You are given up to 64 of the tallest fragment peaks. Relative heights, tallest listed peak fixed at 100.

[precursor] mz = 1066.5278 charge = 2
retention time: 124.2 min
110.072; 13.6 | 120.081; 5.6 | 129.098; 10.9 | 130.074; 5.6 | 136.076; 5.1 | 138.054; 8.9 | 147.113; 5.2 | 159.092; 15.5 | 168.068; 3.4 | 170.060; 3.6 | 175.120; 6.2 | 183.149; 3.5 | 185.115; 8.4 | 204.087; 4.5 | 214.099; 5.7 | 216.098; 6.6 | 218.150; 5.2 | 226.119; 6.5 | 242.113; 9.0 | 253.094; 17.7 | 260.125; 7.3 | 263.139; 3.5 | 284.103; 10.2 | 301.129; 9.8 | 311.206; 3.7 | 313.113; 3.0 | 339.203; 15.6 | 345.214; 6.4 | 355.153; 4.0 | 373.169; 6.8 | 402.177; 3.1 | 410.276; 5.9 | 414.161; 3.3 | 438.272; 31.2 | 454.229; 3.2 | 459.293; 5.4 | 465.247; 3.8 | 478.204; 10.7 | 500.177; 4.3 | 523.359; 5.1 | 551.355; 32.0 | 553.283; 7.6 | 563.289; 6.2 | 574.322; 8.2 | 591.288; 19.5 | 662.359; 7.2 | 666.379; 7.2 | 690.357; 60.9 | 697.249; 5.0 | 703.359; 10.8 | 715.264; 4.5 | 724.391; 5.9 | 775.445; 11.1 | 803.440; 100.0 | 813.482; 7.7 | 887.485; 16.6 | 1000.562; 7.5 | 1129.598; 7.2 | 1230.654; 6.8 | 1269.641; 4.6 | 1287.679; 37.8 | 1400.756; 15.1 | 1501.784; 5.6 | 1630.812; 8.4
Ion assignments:
| m/z | ion |
|---|---|
| 147.113 | y1 |
| 218.150 | y2 |
| 459.293 | y4 |
| 574.322 | y5 |
| 703.359 | y6 |
| 887.485 | y8 |
| 1000.562 | y9 |
| 1129.598 | y10 |
| 1230.654 | y11 |
| 1287.679 | y12 |
| 1400.756 | y13 |
| 1501.784 | y14 |
| 301.129 | b2 |
| 402.177 | b3 |
| 284.103 | b2-NH3 |
| 500.177 | b4-NH3 |
| 715.264 | b6-NH3 |
| 159.092 | immonium W |
Best hit: WNTDNTLGTEIAIEDQIAK (0.99)
Elemental formula: C92H146N24O34
Calculated monoisotopic mass: 2131.0433 Da
Precursor mass error: -1.1 ppm
Matched intensity: 26%
Backbone bonds with an ion: 14 of 18
Protein: Non-selective voltage-gated ion channel VDAC2 (VDAC2, A0A8V0ZPZ5)
Position in protein: 126-144
Species: Gallus gallus
Precursor neutral mass: 2131.041 Da

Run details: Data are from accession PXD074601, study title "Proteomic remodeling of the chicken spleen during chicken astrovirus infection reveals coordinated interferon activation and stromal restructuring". The sample was taken from Gallus gallus. Enzyme: trypsin. Which instrument? Q Exactive.